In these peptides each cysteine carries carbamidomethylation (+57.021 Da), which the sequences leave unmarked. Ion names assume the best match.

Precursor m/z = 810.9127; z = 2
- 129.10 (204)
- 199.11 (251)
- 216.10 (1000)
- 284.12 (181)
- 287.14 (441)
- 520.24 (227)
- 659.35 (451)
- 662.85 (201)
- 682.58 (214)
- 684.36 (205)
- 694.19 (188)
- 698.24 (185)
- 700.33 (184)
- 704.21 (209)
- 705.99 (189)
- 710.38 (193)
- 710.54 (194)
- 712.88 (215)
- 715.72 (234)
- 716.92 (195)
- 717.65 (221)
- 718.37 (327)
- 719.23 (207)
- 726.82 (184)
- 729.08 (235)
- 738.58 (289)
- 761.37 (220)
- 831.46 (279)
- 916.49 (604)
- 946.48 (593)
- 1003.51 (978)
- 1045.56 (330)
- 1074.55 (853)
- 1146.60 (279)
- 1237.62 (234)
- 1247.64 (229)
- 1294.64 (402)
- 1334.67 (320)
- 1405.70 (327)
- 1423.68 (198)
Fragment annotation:
b2	216.10
y8	946.48
b3	287.14
y9	1045.56
y6	718.37
y12	1334.67
y7	831.46
y10	1146.60
y11	1247.64
y1-H2O	129.10
Peptide call: SQASTTVDINTQVEK, probability 0.99
PTMs: none
Formula: C66H113N19O28
Calculated mass: 1619.8002 Da
Cleavages seen: 8 of 14
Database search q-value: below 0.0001
From protein: Mediator of DNA damage checkpoint protein 1 (MDC1, Q14676)
Position in protein: 513-527
Species: Homo sapiens
Order not fixed by the main ion series: S1-Q2, N10-K15

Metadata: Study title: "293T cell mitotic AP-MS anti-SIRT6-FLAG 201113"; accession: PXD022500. Biological source: Homo sapiens. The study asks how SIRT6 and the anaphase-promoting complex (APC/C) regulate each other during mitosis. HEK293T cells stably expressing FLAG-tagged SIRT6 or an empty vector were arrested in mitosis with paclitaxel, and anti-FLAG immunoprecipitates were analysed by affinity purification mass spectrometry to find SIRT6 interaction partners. Digestion of the proteins employed trypsin. The instrument was Q Exactive HF, and the fragmentation method was HCD.